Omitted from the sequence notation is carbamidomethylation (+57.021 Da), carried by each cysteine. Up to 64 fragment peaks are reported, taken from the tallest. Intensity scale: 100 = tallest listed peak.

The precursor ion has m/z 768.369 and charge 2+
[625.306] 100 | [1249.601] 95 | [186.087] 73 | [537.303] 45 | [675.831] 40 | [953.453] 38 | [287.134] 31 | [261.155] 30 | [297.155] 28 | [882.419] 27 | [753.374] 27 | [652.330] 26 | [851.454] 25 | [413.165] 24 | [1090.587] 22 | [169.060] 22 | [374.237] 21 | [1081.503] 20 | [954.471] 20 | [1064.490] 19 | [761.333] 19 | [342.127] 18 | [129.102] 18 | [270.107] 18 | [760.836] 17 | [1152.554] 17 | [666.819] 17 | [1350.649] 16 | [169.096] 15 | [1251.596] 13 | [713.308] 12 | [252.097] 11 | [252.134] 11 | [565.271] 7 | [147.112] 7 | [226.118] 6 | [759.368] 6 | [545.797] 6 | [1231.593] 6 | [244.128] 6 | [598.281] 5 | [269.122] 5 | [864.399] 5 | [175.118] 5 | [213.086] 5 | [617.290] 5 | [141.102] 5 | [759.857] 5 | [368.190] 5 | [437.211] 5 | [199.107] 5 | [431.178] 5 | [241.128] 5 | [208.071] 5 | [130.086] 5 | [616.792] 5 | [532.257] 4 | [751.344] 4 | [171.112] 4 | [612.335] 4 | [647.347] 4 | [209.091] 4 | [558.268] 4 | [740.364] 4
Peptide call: GQTPAQAETN(+0.98)YLNK (confidence 99%)
Modified residues: deamidation on N10 | Intensity explained: 77% | Source protein: Band 4.1-like protein 5 (EPB41L5, Q9HCM4) | Species: Homo sapiens | Precursor neutral mass: 1534.723 Da | Order not shown by the fragments: G1-Q2
Fragment assignments: y1-H2O at 129.102, y1-NH3 at 130.086, internal PA-CO at 141.102, y1 at 147.112, b2-NH3 at 169.060, internal PA at 169.096, internal TP-CO at 171.112, b2 at 186.087, internal TP at 199.107, y2-NH3 at 244.128, y2 at 261.155, b3-H2O at 269.122, b3-NH3 at 270.107, b3 at 287.134, internal PAQ at 297.155, internal PAQA at 368.190, y3 at 374.237, b5-H2O at 437.211, y9-H2O²⁺ at 532.257, y4 at 537.303, b6-H2O at 565.271, internal PAQAET at 598.281, y11-NH3²⁺ at 616.792, y11-NH3²⁺ isotope at 617.290, y11²⁺ at 625.306, y5 at 652.330, y12-H2O²⁺ at 666.819, y12²⁺ at 675.831, y6 at 753.374, parent-H2O²⁺ at 759.368, parent-NH3²⁺ at 759.857, y7-H2O at 864.399, y7 at 882.419, y8 at 953.453, y9-NH3 at 1064.490, y9 at 1081.503, y10 at 1152.554, y11-H2O at 1231.593, y11 at 1249.601, y12 at 1350.649

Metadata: This one is from Homo sapiens. The protease here was trypsin. Frag. method: HCD.